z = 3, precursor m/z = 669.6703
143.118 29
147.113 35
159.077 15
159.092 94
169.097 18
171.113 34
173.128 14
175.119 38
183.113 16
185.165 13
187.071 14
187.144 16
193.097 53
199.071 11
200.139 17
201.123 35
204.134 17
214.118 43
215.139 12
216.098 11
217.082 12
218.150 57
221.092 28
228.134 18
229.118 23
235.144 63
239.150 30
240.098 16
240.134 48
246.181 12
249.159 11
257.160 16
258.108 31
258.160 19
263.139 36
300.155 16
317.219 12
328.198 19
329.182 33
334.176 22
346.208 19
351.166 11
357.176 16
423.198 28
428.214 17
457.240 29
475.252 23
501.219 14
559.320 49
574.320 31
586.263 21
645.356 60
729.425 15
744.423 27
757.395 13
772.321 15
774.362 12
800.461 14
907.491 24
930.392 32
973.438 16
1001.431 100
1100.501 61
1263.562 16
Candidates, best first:
1. DGLHYGETGAVYVAVEQKA, probability 99%
Formula: C89H135N23O30 | Mass error: +7.2 ppm | Intensity explained: 45% | Peptide ends: one end was not made by the enzyme | Residues the ladder does not order: D1-H4, G6-E7, T8-G9, K18-A19
Peak assignments:
218.150: y2
346.208: y3
475.252: y4
574.320: y5
645.356: y6
744.423: y7
907.491: y8
423.198: b4
586.263: b5
772.321: b7
930.392: b9
1001.431: b10
501.219: b10++
1100.501: b11
1263.562: b12
200.139: y2-H2O
201.123: y2-NH3
328.198: y3-H2O
329.182: y3-NH3
457.240: y4-H2O
973.438: a10
228.134: int(GAV)
300.155: int(AVE)
334.176: int(AVY)
357.176: int(VEQ)
428.214: int(AVEQ)

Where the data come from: The peptides result from digestion with trypsin. MS instrument: Q Exactive | fragmentation: HCD.